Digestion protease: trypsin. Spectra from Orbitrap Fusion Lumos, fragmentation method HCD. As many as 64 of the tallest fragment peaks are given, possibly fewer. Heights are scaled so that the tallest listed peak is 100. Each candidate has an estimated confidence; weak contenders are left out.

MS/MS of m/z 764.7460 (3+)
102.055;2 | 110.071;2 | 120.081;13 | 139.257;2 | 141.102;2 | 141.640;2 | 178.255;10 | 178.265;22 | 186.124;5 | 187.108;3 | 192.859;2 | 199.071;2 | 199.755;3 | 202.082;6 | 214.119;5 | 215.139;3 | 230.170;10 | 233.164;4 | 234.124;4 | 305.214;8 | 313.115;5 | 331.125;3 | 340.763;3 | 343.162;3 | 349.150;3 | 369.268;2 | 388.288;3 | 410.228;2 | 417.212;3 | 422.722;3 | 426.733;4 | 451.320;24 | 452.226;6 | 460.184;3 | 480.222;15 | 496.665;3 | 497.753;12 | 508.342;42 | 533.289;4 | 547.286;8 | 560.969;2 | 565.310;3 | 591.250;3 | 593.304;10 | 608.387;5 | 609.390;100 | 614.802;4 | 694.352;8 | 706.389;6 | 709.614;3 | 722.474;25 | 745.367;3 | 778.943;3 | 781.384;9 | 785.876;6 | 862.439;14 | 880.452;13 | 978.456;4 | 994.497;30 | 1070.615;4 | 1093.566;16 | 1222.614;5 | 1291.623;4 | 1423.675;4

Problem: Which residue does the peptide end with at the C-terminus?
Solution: Lysine, i.e. K.

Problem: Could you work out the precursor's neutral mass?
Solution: Using (m/z − 1.00728) × 3, the mass is 2291.216 Da.

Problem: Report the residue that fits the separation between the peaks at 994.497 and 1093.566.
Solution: Observed 99.069, residue mass 99.068, matched to valine (V).

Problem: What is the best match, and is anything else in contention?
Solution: VNEHITSVNVESNFITGK[TMTpro] (prob. 0.99)

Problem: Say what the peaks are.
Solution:
y1	451.320
y2	508.342
y3	609.390
y4	722.474
y7	1070.615
b2	214.119
b3	343.162
b4	480.222
b5	593.304
b6	694.352
b7	781.384
b8	880.452
b9	994.497
b9++	497.753
b10	1093.566
b10++	547.286
b11	1222.614
b13	1423.675
b14++	785.876
b8-H2O	862.439
b12-H2O	1291.623
a2	186.124
a4	452.226
a5	565.310
SV internal	187.108
SN internal	202.082
IT internal	215.139
ESN-H2O internal	313.115
ESN internal	331.125
SNF internal	349.150
Imm-E	102.055
Imm-H	110.071
Imm-F	120.081
intact tag	305.214

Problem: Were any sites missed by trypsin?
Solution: No missed sites.

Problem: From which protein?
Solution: Leiomodin-2 (Lmod2, Q3UHZ5), residues 273 to 290.

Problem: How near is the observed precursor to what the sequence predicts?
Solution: Referenced to the computed m/z of 764.7433, the error is +3.5 ppm.

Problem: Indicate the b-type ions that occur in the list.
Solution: b2, b3, b4, b5, b6, b7, b8, b9, b10, b11, b13 and b14.